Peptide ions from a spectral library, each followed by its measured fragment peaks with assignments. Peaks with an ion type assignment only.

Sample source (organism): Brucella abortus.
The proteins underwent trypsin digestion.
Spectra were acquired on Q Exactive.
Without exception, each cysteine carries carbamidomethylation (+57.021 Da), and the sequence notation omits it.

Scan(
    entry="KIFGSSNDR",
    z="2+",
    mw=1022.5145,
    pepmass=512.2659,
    peakList={175.121: (2639, "y1"), 214.192: (393, "a2"), 224.177: (366, "b2-18"), 242.186: (272, "b2"), 578.254: (317, "y5"), 635.278: (2527, "y6"), 764.326: (310, "y7-18"), 765.308: (294, "y7-17"), 782.344: (9999, "y7"), 895.428: (3466, "y8")}
)
Est. probability: 0.99

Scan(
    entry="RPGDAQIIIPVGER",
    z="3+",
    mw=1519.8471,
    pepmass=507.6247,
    peakList={169.134: (597, "PV-28 internal"), 175.120: (737, "y1"), 197.129: (300, "PV internal"), 279.157: (1304, "y5(2+)"), 313.154: (536, "b6(2+)"), 361.183: (752, "y3"), 369.699: (551, "b7(2+)"), 426.212: (322, "b4"), 460.254: (954, "y4"), 497.252: (358, "b5"), 539.291: (231, "y5-18"), 540.282: (675, "y5-17"), 557.305: (9999, "y5"), 597.308: (548, "a6"), 625.306: (4248, "b6"), 670.389: (2191, "y6"), 710.400: (1916, "a7"), 738.392: (4636, "b7"), 783.470: (1365, "y7"), 823.484: (1238, "a8"), 851.474: (2861, "b8"), 936.567: (576, "a9"), 964.562: (318, "b9")}
)
Est. probability: 0.99